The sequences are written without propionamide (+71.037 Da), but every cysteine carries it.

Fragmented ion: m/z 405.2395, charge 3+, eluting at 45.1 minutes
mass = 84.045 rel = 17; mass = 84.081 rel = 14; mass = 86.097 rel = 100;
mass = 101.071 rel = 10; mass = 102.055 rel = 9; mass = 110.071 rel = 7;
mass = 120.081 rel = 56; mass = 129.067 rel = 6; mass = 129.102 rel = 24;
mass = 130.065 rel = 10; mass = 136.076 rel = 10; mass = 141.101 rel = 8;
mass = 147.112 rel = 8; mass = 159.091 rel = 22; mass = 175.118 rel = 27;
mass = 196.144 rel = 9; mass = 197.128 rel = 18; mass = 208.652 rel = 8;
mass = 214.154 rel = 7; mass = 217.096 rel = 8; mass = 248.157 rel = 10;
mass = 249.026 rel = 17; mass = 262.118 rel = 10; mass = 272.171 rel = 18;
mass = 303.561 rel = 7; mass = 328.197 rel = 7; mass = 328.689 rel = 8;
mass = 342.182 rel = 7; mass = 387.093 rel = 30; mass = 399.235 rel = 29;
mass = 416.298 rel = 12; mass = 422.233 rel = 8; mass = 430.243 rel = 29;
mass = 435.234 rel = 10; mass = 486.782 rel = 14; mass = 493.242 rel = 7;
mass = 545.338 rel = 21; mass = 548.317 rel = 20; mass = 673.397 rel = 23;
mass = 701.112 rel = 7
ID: QLLWQELKR
ID confidence: very high
Modified residues: none
Precursor mass error: -1.0 ppm
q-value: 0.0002
Interpreted peaks: 84.045 = imm(E-H2O), 84.081 = imm(K-NH3), 86.097 = imm(L/I), 101.071 = a1, 102.055 = imm(E), 159.091 = imm(W), 175.118 = y1, 208.652 = y3 2+, 214.154 = a2, 328.197 = y5-H2O 2+, 328.689 = y5-NH3 2+, 399.235 = p-H2O 3+, 416.298 = y3, 430.243 = y6 2+, 486.782 = y7 2+, 545.338 = y4, 673.397 = y5

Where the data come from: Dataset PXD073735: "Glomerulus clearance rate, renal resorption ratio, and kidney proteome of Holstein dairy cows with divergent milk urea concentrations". The sample material stems from Bos taurus. Sample details: strain: German Holstein; material: kidney cortex and medulla; medium: total mixed ration, 15% crude protein. The proteins were cleaved with trypsin. The spectra were recorded on Q Exactive HF.